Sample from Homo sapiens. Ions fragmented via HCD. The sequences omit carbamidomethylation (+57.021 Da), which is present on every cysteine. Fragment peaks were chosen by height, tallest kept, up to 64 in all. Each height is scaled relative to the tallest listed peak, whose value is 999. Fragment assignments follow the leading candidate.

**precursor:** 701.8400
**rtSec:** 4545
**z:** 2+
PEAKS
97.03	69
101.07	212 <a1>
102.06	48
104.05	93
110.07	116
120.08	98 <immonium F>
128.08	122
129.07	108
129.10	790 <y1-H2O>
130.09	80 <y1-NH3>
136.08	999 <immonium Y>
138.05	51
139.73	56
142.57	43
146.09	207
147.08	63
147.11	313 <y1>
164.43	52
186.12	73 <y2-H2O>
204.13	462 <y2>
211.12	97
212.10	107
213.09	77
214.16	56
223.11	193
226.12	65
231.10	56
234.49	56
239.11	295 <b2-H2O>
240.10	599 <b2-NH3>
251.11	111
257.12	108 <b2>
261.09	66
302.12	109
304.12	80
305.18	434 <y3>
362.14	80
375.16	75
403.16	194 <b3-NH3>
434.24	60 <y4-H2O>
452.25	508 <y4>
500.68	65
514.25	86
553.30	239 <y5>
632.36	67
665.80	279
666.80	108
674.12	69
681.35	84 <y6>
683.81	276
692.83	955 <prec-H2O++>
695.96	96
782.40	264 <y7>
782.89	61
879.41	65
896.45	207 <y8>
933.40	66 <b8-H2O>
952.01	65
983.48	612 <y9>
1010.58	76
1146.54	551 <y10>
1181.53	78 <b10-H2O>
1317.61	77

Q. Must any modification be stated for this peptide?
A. The answer is no.

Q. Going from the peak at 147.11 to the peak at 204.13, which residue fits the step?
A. The interval measures 57.02 and matches glycine (G), residue mass 57.02.

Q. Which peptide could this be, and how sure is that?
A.
  QQYSNTQTFTGK: 90%